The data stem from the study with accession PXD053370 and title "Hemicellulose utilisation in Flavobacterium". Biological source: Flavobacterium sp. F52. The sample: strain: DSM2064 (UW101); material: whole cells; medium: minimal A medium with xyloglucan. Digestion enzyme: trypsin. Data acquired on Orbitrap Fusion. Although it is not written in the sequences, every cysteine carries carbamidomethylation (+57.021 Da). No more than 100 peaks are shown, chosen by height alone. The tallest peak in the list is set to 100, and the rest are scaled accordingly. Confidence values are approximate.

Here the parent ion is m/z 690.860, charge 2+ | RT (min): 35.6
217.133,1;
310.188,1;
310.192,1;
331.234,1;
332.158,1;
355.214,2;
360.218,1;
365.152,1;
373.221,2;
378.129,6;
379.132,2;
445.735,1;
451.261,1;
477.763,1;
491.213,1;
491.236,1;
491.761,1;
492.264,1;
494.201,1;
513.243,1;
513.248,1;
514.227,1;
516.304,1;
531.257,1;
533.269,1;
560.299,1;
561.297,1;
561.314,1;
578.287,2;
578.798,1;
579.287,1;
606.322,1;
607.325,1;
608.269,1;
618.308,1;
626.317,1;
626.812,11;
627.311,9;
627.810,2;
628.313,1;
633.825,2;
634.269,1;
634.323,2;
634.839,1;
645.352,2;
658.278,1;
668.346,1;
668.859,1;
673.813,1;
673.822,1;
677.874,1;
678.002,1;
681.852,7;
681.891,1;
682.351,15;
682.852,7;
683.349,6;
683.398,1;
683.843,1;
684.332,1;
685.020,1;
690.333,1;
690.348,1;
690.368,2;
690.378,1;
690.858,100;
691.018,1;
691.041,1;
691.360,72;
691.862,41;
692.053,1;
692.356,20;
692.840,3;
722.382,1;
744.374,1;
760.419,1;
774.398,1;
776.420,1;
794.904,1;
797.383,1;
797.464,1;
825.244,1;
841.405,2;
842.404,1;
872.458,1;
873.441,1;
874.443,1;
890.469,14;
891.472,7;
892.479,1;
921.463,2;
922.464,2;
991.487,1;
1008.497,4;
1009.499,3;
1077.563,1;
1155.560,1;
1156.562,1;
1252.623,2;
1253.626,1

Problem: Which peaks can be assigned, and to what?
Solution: 516.304: y4 | 645.352: y5 +E | 774.398: y6 +E | 921.463: y7 +F | 1008.497: y8 +S | 1155.560: y9 +F | 578.287: y9++ | 1252.623: y10 +P | 626.812: y10++ | 373.221: b3 +KPF | 607.325: b5 +SF | 1077.563: b9 | 991.487: y8-NH3 | 618.308: y10-NH3++ | 355.214: b3-H2O | 681.852: p-H2O++ | 682.351: p-NH3++ | 690.858: p++ | 332.158: internal PFS | 608.269: internal PFSFE | 627.311: y10++ 13C | 627.810: y10++ 13C2 | 628.313: y10++ 13C3 | 682.852: p-NH3++ 13C | 683.349: p-NH3++ 13C2 | 691.360: p++ 13C | 691.862: p++ 13C2 | 922.464: y7 13C | 1009.499: y8 13C | 1156.562: y9 13C | 1253.626: y10 13C

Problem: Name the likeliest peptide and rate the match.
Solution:
#1 KPFSFEELVER - very high